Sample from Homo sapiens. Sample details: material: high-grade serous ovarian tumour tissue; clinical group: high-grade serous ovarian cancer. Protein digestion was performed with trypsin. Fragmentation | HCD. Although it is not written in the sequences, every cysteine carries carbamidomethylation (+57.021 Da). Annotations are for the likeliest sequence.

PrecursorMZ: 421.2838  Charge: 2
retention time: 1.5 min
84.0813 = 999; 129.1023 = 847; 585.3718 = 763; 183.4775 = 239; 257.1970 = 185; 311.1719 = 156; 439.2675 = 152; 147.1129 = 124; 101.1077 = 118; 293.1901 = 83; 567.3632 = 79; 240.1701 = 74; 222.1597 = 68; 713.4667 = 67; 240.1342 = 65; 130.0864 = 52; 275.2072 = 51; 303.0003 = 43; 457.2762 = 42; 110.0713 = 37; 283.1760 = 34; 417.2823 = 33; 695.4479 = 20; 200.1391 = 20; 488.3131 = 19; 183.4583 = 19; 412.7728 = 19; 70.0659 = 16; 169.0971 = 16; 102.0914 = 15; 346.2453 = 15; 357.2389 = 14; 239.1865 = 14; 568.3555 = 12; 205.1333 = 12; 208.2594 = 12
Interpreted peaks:
- 70.0659: immonium P
- 84.0813: immonium K-NH3
- 101.1077: a1
- 129.1023: y1-H2O
- 130.0864: y1-NH3
- 147.1129: y1
- 239.1865: b2-H2O
- 240.1342: int(PAA)
- 240.1701: b2-NH3
- 257.1970: b2
- 275.2072: y2
- 293.1901: y6++
- 311.1719: int(PAAA)
- 346.2453: y3
- 357.2389: y7++
- 412.7728: precursor-NH3++
- 417.2823: y4
- 439.2675: int(PAAAK)
- 567.3632: b6
- 585.3718: y6
- 713.4667: y7
Peptide call: KKPAAAKK - firm
Modified residues: none
Elemental formula: C38H72N12O9
Matched intensity: 87%
Cleavages seen: 6 of 7
Protein match: ADP-ribosylation factor GTPase-activating protein 2 (ARFGAP2, Q8N6H7)
Taxon: Homo sapiens
Measured neutral mass: 840.553 Da